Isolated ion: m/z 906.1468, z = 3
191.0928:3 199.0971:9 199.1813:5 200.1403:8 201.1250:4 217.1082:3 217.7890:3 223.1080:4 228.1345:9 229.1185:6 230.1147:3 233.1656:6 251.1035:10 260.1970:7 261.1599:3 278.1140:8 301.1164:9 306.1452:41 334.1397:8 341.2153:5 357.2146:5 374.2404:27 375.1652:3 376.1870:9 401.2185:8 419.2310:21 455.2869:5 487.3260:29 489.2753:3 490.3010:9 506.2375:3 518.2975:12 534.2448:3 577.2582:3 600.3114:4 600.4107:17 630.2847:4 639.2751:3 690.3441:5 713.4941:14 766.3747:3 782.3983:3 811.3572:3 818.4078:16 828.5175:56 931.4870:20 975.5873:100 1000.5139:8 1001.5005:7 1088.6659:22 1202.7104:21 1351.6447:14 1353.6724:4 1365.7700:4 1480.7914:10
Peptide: TGFLVGDQISFADYNLFDLLLNLK (0.99)
Formula: C128H194N28O37 | Mass error: +1.0 ppm | Share of listed intensity explained: 86% | Cleavages seen: 17 of 23 | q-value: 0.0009 | Protein: Glutathione S-transferase (gstp1.2, Q9DDU5) | Neutral mass: 2715.419 Da | Residues whose order the peaks leave open: T1-F3, G6-D7, S10-A12, L23-K24
Ions assigned:
200.1403 → int(NL-CO)
201.1250 → int(IS)
228.1345 → int(NL)
229.1185 → int(DL)
233.1656 → int(FL-CO)
260.1970 → y2
261.1599 → int(FL)
278.1140 → int(YN)
301.1164 → int(GDQ)
306.1452 → b3
334.1397 → int(FAD)
357.2146 → y3-NH3
374.2404 → y3
376.1870 → int(LFD)
401.2185 → b4-H2O
419.2310 → b4
455.2869 → int(DLLL)
487.3260 → y4
490.3010 → a5
518.2975 → b5
600.4107 → y5
690.3441 → b7
713.4941 → y6
818.4078 → b8
828.5175 → y7
931.4870 → b9
975.5873 → y8
1000.5139 → b10-H2O
1001.5005 → b10-NH3
1088.6659 → y9
1202.7104 → y10
1351.6447 → b13
1365.7700 → y11
1480.7914 → y12

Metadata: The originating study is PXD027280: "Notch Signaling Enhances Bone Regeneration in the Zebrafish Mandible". Species of origin: Danio rerio. Proteolysis: trypsin. Note that the instrument was Q Exactive HF. The software merged each recognised isotope cluster into one peak at charge 1.